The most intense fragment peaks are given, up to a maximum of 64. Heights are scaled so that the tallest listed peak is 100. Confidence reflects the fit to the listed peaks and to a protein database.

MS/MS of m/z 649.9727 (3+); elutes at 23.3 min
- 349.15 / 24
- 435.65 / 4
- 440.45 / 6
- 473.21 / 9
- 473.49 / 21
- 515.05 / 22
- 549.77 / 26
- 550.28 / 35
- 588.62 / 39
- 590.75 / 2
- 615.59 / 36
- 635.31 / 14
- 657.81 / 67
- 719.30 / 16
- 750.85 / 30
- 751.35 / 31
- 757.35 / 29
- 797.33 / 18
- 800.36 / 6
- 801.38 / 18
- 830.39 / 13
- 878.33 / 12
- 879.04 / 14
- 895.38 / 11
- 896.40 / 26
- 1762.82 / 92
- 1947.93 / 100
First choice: GQYVWTDGRDEEHLSR
Certainty: probable, 90%
Precursor mass error: +4.7 ppm; Share of listed intensity explained: 38%; Bonds covered: 5 of 15; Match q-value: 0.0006; Protein match: fumarate hydratase (CHLRE_06g254400v5, A8HYA9); Observed mass: 1946.896 Da; Order not shown by the fragments: G1-Q2, T6-D7, G8-R16
Identified fragments: 349.15 is b3; 549.77 is y9++; 657.81 is y11++; 750.85 is y12++; 751.35 is y12++ isotope; 800.36 is y13++; 1762.82 is y14

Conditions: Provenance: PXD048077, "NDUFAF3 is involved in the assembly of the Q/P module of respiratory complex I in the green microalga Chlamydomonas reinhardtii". The biological material was derived from Chlamydomonas reinhardtii. The study asks how mitochondrial complex I, including the ferredoxin bridge and carbonic anhydrase domain, is assembled in Chlamydomonas reinhardtii, focusing on the assembly factor NDUFAF3. Mitochondria from a strain with C-terminally 3xFLAG-tagged NDUFAF3 were used for anti-FLAG immunoprecipitations, compared with wild-type mitochondria. Protein G immunoprecipitations with or without TYKY antibodies were also run, and interacting proteins were identified by mass spectrometry. Sample details: material: purified mitochondria; extract: immunoprecipitation eluate. The sample was digested using trypsin. Note that the instrument was Q Exactive.